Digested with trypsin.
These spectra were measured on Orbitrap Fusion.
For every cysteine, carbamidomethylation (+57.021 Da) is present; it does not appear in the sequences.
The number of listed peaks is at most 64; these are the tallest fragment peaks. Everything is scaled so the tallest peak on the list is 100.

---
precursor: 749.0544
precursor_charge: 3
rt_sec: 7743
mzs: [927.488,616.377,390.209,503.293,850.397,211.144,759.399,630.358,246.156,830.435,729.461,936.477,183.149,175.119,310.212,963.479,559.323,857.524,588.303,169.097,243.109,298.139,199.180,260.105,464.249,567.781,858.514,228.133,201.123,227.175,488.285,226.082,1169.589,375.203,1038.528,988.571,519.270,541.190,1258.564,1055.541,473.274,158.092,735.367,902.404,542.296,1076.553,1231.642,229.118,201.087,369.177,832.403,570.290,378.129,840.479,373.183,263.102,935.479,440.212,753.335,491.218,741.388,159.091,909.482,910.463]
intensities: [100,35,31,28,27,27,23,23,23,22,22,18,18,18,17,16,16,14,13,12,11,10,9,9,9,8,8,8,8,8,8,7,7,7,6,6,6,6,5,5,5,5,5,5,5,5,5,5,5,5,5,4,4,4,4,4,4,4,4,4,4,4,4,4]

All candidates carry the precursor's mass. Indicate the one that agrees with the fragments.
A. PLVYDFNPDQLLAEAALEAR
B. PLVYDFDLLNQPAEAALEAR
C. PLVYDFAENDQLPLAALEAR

Answer: B

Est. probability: 0.99
Fragment matches: y(9) 927.488; b(7) 850.397; b(2) 211.144; y(7) 759.399; y(6) 630.358; y(2) 246.156; y(8) 830.435; a(2) 183.149; y(1) 175.119; b(3) 310.212; b(8) 963.479; y(5) 559.323; b(5) 588.303; PA internal 169.097; NQ internal 243.109; PAE internal 298.139; LL-CO internal 199.180; y(9) 2+ 464.249; LN internal 228.133; DL-CO internal 201.123; LL internal 227.175; y(4) 488.285; y(11) 1169.589; y(10)-NH3 1038.528; y(10)-H2O 2+ 519.270; YDFD internal 541.190; y(10) 1055.541; b(4) 473.274; y(1)-NH3 158.092; b(6) 735.367; y(5)-NH3 542.296; DL internal 229.118; AE internal 201.087; PAEA internal 369.177; b(5)-H2O 570.290; DFD internal 378.129; DF internal 263.102; PAEAA internal 440.212; y(7)-H2O 741.388; y(9)-H2O 909.482; y(9)-NH3 910.463